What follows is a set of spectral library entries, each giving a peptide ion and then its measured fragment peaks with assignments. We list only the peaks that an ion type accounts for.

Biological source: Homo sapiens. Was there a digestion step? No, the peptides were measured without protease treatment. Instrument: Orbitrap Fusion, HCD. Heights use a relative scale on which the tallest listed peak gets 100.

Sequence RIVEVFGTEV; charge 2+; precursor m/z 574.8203
86.096 52 imm(L/I)
102.055 31 imm(E)
118.086 42 y1
120.080 84 imm(F)
185.165 27 IV-CO internal
213.159 14 IV internal
229.118 63 y2-H2O
247.129 23 y2
442.753 15 b8-H2O++
451.759 14 b8++
498.304 66 b4
507.275 81 b9-H2O++
516.279 41 b9++
552.268 27 y5
565.811 64 p-H2O++
569.378 28 a5
597.373 100 b5
716.446 26 a6
744.441 68 b6
801.462 44 b7
874.514 23 a8
884.499 42 b8-H2O
902.510 65 b8
1031.554 64 b9
Certainty: 0.99

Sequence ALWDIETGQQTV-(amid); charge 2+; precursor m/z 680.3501
101.071 21 imm(Q)
157.133 57 a2
159.091 100 imm(W)
185.128 47 b2
287.135 17 TGQ internal
415.197 35 LWD internal
486.235 45 b4
599.320 64 b5
615.314 23 y6-NH3
632.336 25 y6
671.341 20 p-H2O++
671.838 40 p-NH3++
728.361 52 b6
761.378 29 y7
829.410 27 b7
1014.491 19 b9
1225.584 50 b11-H2O
1243.595 49 b11
Certainty: 0.99

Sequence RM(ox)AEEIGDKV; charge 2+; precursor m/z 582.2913
84.080 40 imm(K-NH3)
86.096 13 imm(L/I)
112.086 6 imm(R-NH3)
229.154 10 y2-NH3
246.181 29 y2
418.230 10 y4
440.225 18 b4-CH4SO
504.223 13 b4
531.314 9 y5
550.291 97 p-CH4SO++
569.268 62 b5-CH4SO
573.285 15 p-H2O++
605.272 9 a5
633.266 51 b5
682.352 21 b6-CH4SO
718.357 7 a6
739.374 27 b7-CH4SO
746.350 30 b6
803.372 24 b7
854.400 100 b8-CH4SO
918.398 71 b8
982.495 7 b9-CH4SO
Certainty: 0.99